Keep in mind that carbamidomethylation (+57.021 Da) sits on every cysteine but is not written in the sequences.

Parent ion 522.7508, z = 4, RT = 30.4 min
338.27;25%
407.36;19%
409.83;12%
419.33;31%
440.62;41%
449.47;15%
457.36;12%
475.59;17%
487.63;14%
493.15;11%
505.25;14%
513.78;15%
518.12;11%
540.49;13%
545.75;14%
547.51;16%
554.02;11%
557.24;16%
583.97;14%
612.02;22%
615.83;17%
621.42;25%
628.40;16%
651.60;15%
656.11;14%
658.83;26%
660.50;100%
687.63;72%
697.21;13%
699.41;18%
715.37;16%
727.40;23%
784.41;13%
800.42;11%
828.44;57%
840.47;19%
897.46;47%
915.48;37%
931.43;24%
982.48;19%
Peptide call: YTYEVIPEFNNHKDYR 99%
PTMs: none
Molecular formula: C96H134N24O29
Share of listed intensity explained: 25%
Backbone bonds with an ion: 6 of 15
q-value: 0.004
Order not fixed by the main ion series: Y1-E4, F9-D14, Y15-R16
Assignments:
338.27;25% [y2]
407.36;19% [?]
409.83;12% [?]
419.33;31% [?]
440.62;41% [y10 3+]
449.47;15% [?]
457.36;12% [?]
475.59;17% [?]
487.63;14% [?]
493.15;11% [?]
505.25;14% [?]
513.78;15% [?]
518.12;11% [?]
540.49;13% [?]
545.75;14% [?]
547.51;16% [y8 2+]
554.02;11% [?]
557.24;16% [b4]
583.97;14% [?]
612.02;22% [y9 2+]
615.83;17% [?]
621.42;25% [?]
628.40;16% [?]
651.60;15% [?]
656.11;14% [b5]
658.83;26% [?]
660.50;100% [y10 2+]
687.63;72% [?]
697.21;13% [?]
699.41;18% [?]
715.37;16% [?]
727.40;23% [?]
784.41;13% [?]
800.42;11% [?]
828.44;57% [?]
840.47;19% [?]
897.46;47% [?]
915.48;37% [?]
931.43;24% [?]
982.48;19% [?]

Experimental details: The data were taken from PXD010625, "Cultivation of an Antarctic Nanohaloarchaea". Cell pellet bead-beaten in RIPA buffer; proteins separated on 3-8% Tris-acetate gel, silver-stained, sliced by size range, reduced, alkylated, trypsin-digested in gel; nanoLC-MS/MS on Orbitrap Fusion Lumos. The peptides come from proteins digested with trypsin. The experiment used Orbitrap Fusion Lumos as its mass spectrometer. Fragment masses are of low resolution, good to about 0.5 m/z.